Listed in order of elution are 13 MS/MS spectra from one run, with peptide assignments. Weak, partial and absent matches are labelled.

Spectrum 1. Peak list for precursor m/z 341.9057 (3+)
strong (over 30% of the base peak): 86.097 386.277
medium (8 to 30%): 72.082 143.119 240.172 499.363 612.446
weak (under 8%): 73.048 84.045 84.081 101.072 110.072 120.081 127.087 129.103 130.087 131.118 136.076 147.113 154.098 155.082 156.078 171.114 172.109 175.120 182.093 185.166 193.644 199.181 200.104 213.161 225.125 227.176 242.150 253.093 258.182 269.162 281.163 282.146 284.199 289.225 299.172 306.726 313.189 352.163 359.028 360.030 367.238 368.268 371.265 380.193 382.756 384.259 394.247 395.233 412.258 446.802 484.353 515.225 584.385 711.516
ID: no confident match

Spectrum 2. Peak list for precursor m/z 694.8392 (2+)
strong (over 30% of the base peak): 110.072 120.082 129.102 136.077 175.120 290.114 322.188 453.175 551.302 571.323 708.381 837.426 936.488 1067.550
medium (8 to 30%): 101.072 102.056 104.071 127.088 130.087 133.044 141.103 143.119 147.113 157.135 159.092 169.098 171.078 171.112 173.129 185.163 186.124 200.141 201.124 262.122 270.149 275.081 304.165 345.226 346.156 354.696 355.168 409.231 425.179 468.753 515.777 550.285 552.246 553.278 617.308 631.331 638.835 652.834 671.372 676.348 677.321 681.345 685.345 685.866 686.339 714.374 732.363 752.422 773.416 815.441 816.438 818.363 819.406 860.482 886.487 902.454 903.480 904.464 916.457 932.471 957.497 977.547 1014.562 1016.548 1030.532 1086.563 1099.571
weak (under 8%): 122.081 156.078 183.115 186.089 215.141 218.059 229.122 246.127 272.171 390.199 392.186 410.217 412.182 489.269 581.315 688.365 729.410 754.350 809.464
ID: (+27.99)-NFYVEHPEVAR, probability 0.85
Elemental formula: C63H89N17O19
Calculated monoisotopic mass: 1387.6521 Da
Intensity explained: 47%
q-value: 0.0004
Explained peaks:
m/z 175.120: y1
m/z 345.226: y3
m/z 571.323: y5
m/z 708.381: y6
m/z 354.696: y6^2
m/z 837.426: y7
m/z 936.488: y8
m/z 468.753: y8^2
m/z 1099.571: y9
m/z 550.285: y9^2
m/z 290.114: b2
m/z 453.175: b3
m/z 552.246: b4
m/z 818.363: b6
m/z 819.406: y7-H2O
m/z 410.217: y7-H2O^2
m/z 262.122: a2
m/z 425.179: a3
m/z 143.119: internal VA-CO
m/z 171.112: internal VA
m/z 392.186: internal YVE
m/z 102.056: Imm-E
m/z 110.072: Imm-H
m/z 120.082: Imm-F
m/z 136.077: Imm-Y

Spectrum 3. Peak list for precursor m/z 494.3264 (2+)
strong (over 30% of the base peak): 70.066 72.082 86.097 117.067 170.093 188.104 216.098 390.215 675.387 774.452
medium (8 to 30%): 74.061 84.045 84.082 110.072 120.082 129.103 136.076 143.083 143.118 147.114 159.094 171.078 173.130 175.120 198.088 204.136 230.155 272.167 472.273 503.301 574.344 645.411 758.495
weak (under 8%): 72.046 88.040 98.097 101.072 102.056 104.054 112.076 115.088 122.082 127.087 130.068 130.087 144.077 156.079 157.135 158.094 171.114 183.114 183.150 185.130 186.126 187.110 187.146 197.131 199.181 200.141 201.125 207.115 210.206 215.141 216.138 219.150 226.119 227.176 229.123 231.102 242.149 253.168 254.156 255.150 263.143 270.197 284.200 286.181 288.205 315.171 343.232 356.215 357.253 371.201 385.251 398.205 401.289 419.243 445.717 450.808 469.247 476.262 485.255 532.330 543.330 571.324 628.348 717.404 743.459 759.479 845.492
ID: SK(+14.02)LILFPR, probability 0.75
Explained peaks:
m/z 175.120: y1
m/z 419.243: y3
m/z 532.330: y4
m/z 645.411: y5
m/z 758.495: y6
m/z 450.808: y7^2
m/z 343.232: b3
m/z 158.094: y1-NH3
m/z 255.150: y2-NH3
m/z 70.066: Imm-P
m/z 86.097: Imm-L/I
m/z 120.082: Imm-F

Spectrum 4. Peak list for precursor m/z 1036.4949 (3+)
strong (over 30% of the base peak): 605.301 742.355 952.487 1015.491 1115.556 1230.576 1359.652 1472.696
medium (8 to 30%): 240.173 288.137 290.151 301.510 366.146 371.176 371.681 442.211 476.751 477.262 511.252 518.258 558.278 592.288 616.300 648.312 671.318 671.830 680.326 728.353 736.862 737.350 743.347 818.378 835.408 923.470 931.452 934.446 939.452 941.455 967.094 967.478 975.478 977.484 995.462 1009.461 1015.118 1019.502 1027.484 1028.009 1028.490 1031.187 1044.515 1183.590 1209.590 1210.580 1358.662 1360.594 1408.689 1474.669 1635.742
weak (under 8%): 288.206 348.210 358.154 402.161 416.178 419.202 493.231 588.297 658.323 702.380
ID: WTTAPK(+14.02)PTM(+15.99)ADELYNQDYPIHSVEDR, probability 0.15; WTTAP(+15.99)K(+14.02)PTMADELYNQDYPIHSVEDR, probability 0.10; WTTAPK(+14.02)P(+15.99)TMADELYNQDYPIHSVEDR, probability 0.10
Same sequence; the site is what is uncertain.
Explained peaks, assuming the first:
m/z 290.151: y2
m/z 518.258: y4
m/z 742.355: y6
m/z 371.681: y6^2
m/z 952.487: y8
m/z 476.751: y8^2
m/z 288.137: b2
m/z 1044.515: b9
m/z 1115.556: b10
m/z 558.278: b10^2
m/z 1230.576: b11
m/z 1359.652: b12
m/z 680.326: b12^2
m/z 1472.696: b13
m/z 736.862: b13^2
m/z 1635.742: b14
m/z 818.378: b14^2
m/z 939.452: b16^2
m/z 402.161: y3-NH3
m/z 371.176: b3-H2O
m/z 442.211: b4-H2O
m/z 1027.484: b9-NH3
m/z 671.318: b12-H2O^2
m/z 728.353: b13-NH3^2
m/z 240.173: internal PK(+14.02)
m/z 1028.490: b9-NH3 13C

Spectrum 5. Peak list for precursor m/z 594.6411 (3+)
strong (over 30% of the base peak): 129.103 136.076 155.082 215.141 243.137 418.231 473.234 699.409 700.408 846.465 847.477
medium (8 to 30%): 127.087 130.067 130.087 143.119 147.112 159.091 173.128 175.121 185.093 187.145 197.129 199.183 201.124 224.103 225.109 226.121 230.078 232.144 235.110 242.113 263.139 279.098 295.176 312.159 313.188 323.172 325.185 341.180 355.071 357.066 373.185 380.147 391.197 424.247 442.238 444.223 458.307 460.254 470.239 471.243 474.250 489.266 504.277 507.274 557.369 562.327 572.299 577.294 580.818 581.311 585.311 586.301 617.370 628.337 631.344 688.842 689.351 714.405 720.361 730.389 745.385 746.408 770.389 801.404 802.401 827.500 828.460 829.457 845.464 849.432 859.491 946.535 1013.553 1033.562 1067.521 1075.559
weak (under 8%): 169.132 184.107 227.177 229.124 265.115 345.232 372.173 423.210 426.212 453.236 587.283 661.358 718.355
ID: IEYDTFGELK(+14.02)VPNDK, probability 0.85
Elemental formula: C81H124N18O27
Calculated monoisotopic mass: 1780.8883 Da
Intensity explained: 21%
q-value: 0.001
Explained peaks:
m/z 147.112: y1
m/z 473.234: y4
m/z 572.299: y5
m/z 714.405: y6
m/z 827.500: y7
m/z 1013.553: y9
m/z 580.818: y10^2
m/z 631.344: y11^2
m/z 770.389: y13^2
m/z 243.137: b2
m/z 129.103: y1-H2O
m/z 130.087: y1-NH3
m/z 215.141: a2
m/z 136.076: Imm-Y

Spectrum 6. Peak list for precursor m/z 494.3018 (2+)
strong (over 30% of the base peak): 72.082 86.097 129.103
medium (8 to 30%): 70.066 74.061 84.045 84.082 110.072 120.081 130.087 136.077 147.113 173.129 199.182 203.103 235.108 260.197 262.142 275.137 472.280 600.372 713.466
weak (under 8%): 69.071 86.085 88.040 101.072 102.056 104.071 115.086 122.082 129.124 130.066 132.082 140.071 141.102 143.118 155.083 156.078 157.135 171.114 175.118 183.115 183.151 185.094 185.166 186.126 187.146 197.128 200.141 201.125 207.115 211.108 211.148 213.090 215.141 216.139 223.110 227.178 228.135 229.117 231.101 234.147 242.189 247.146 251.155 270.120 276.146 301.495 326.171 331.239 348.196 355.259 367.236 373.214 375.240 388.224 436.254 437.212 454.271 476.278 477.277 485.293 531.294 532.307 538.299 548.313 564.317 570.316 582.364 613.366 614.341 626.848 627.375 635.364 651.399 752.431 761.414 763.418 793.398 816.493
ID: (+27.99)-FVIKPIDK, probability 0.85
Elemental formula: C48H78N10O12
Calculated monoisotopic mass: 986.5801 Da
Intensity explained: 58%
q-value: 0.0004
Explained peaks:
m/z 147.113: y1
m/z 262.142: y2
m/z 472.280: y4
m/z 600.372: y5
m/z 713.466: y6
m/z 275.137: b2
m/z 388.224: b3
m/z 613.366: b5
m/z 129.103: y1-H2O
m/z 130.087: y1-NH3
m/z 454.271: y4-H2O
m/z 582.364: y5-H2O
m/z 247.146: a2
m/z 485.293: precursor-H2O^2
m/z 201.125: internal ID-CO
m/z 229.117: internal ID
m/z 242.189: internal IK
m/z 326.171: internal PID
m/z 70.066: Imm-P
m/z 72.082: Imm-V
m/z 84.082: Imm-K-NH3
m/z 86.097: Imm-L/I
m/z 88.040: Imm-D
m/z 120.081: Imm-F

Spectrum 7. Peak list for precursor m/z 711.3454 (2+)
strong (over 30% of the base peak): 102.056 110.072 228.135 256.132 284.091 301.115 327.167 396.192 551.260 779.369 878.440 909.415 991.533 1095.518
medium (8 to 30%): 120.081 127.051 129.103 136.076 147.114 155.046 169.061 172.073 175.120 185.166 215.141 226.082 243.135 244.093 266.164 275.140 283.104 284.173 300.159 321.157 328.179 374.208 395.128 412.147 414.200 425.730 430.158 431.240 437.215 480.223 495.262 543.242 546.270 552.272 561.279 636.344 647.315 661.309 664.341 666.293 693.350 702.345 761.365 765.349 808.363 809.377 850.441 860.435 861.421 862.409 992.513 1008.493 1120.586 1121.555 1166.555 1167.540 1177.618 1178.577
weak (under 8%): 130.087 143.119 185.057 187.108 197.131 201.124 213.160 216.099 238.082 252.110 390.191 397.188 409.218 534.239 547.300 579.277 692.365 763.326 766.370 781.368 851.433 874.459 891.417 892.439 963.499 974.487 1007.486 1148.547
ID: (+27.99)-GAVASVTFDDFHK, probability 0.60
Explained peaks:
m/z 147.114: y1
m/z 284.173: y2
m/z 431.240: y3
m/z 546.270: y4
m/z 808.363: y6
m/z 909.415: y7
m/z 1095.518: y9
m/z 1166.555: y10
m/z 256.132: b3
m/z 327.167: b4
m/z 414.200: b5
m/z 129.103: y1-H2O
m/z 130.087: y1-NH3
m/z 266.164: y2-H2O
m/z 1148.547: y10-H2O
m/z 396.192: b5-H2O
m/z 495.262: b6-H2O
m/z 228.135: a3
m/z 110.072: Imm-H
m/z 120.081: Imm-F

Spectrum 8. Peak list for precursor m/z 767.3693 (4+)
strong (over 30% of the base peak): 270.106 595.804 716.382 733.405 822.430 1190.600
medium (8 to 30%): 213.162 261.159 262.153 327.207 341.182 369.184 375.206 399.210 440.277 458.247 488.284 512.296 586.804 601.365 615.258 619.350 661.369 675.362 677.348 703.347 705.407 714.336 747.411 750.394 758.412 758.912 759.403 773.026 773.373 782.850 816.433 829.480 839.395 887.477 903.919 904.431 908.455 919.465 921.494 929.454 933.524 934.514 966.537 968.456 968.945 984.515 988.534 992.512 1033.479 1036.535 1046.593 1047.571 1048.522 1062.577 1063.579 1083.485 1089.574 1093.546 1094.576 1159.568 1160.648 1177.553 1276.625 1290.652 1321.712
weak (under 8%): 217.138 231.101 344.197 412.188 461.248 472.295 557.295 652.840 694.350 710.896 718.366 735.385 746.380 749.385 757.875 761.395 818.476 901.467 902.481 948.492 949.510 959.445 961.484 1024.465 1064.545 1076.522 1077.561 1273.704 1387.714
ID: none found

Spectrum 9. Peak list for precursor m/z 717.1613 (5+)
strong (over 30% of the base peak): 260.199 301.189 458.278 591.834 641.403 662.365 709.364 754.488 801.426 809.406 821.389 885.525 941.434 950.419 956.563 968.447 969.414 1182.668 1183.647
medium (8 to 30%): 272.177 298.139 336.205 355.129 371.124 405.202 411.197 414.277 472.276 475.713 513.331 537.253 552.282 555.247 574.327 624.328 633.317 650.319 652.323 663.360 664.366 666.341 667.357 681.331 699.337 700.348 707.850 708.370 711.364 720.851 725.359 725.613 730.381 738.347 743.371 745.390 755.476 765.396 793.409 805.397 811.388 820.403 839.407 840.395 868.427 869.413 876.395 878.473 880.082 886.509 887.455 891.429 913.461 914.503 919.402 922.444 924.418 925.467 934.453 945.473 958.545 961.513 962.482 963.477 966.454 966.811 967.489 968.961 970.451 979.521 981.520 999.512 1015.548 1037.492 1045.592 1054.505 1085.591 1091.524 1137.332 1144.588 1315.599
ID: LLQDSGAPDGTLNIIHGQHEAVNFIC(+57.02)DH(+57.02)PDIK, probability 0.30; LLQDSGAPDGTLNIIHGQHEAVNFIC(+57.02)D(+57.02)HPDIK, probability 0.05
Same sequence; the site is what is uncertain.
Explained peaks, assuming the first:
m/z 260.199: y2
m/z 472.276: y4
m/z 1054.505: y8
m/z 1315.599: y10
m/z 707.850: y11^2
m/z 743.371: y12^2
m/z 876.395: y14^2
m/z 968.961: y16^2
m/z 1037.492: y17^2
m/z 805.397: y20^3
m/z 966.454: y25^3
m/z 934.453: b26^3
m/z 699.337: y11-NH3^2

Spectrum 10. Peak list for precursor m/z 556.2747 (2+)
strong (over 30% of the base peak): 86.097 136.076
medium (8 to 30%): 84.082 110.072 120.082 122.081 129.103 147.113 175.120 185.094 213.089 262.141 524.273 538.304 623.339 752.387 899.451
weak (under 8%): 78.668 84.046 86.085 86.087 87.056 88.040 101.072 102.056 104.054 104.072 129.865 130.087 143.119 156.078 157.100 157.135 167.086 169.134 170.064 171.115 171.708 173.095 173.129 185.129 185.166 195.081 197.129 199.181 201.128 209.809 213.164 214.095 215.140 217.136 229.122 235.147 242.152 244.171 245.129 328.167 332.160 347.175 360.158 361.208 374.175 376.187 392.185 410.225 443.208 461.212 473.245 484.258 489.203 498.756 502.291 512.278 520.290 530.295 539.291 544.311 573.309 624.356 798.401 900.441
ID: (+27.99)-SPFEVYVDK, probability 0.85
Elemental formula: C52H74N10O17
Calculated monoisotopic mass: 1110.5233 Da
Intensity explained: 43%
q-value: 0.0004
Explained peaks:
m/z 147.113: y1
m/z 262.141: y2
m/z 361.208: y3
m/z 524.273: y4
m/z 623.339: y5
m/z 752.387: y6
m/z 899.451: y7
m/z 498.756: y8^2
m/z 213.089: b2
m/z 360.158: b3
m/z 489.203: b4
m/z 129.103: y1-H2O
m/z 130.087: y1-NH3
m/z 88.040: a1
m/z 185.094: a2
m/z 332.160: a3
m/z 374.175: internal PFE
m/z 376.187: internal FEV
m/z 392.185: internal EVY
m/z 84.046: Imm-E-H2O
m/z 84.082: Imm-K-NH3
m/z 102.056: Imm-E
m/z 120.082: Imm-F
m/z 136.076: Imm-Y
m/z 214.095: b2 13C

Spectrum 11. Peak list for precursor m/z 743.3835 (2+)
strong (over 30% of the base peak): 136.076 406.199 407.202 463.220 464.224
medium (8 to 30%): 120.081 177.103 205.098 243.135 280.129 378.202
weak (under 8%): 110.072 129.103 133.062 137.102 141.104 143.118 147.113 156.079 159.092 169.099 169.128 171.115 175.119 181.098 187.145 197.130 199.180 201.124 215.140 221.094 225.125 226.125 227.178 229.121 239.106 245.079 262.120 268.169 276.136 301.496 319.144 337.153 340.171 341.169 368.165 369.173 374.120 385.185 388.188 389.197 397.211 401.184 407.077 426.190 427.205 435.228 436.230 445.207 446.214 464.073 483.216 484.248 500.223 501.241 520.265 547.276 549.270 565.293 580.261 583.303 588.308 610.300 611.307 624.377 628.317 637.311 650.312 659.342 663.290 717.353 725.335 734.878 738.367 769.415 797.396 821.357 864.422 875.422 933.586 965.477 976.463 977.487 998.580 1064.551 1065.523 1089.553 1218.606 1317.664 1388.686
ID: PAVEITHTFWER, probability 0.90
Elemental formula: C69H100N18O19
Calculated monoisotopic mass: 1484.7412 Da
Intensity explained: 13%
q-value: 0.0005
Explained peaks:
m/z 175.119: y1
m/z 637.311: y4
m/z 738.367: y5
m/z 875.422: y6
m/z 976.463: y7
m/z 1089.553: y8
m/z 1218.606: y9
m/z 1317.664: y10
m/z 659.342: y10^2
m/z 1388.686: y11
m/z 169.099: b2
m/z 268.169: b3
m/z 397.211: b4
m/z 141.104: a2
m/z 734.878: precursor-NH3^2
m/z 110.072: Imm-H
m/z 120.081: Imm-F
m/z 159.092: Imm-W

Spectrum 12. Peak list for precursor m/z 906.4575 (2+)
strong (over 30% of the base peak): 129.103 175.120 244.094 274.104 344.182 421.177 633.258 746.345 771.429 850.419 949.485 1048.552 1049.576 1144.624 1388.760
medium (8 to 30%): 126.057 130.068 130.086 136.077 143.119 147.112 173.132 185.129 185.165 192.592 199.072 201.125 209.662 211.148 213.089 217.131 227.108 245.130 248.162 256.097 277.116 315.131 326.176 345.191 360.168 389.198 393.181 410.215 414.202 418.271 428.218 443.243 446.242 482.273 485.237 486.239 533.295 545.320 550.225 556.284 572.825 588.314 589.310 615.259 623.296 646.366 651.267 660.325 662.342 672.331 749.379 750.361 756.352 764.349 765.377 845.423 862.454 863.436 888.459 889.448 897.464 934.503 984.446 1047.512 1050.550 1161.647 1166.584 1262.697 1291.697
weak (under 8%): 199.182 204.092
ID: (+27.99)-STGFETLVVTSEDGITK, probability 0.90
Elemental formula: C78H126N18O31
Calculated monoisotopic mass: 1810.8836 Da
Intensity explained: 48%
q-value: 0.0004
Explained peaks:
m/z 147.112: y1
m/z 248.162: y2
m/z 418.271: y4
m/z 533.295: y5
m/z 662.342: y6
m/z 749.379: y7
m/z 850.419: y8
m/z 949.485: y9
m/z 1048.552: y10
m/z 1161.647: y11
m/z 1262.697: y12
m/z 274.104: b3
m/z 421.177: b4
m/z 550.225: b5
m/z 651.267: b6
m/z 764.349: b7
m/z 863.436: b8
m/z 129.103: y1-H2O
m/z 130.086: y1-NH3
m/z 1144.624: y11-NH3
m/z 199.072: b2-H2O
m/z 256.097: b3-H2O
m/z 633.258: b6-H2O
m/z 746.345: b7-H2O
m/z 845.423: b8-H2O
m/z 393.181: a4
m/z 897.464: precursor-H2O^2
m/z 201.125: internal VT
m/z 344.182: internal ETL

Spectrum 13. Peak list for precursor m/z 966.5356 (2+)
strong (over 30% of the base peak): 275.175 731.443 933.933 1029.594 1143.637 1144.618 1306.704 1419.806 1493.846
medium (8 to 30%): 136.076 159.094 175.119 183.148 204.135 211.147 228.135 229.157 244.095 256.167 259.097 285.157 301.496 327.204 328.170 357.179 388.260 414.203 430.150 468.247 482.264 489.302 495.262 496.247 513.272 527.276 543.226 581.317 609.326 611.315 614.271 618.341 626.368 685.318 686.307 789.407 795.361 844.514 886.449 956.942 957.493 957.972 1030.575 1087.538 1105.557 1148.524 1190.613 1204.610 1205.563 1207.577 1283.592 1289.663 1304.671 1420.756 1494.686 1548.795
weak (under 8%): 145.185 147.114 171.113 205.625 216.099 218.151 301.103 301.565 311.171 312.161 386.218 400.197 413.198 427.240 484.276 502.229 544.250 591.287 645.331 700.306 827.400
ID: unassigned

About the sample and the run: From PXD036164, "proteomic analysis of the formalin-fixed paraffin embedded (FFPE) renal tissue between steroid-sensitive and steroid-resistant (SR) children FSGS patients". The origin of the sample is Homo sapiens. Peptides were produced with trypsin as the protease. Precursors were fragmented using HCD; instrument: Q Exactive HF.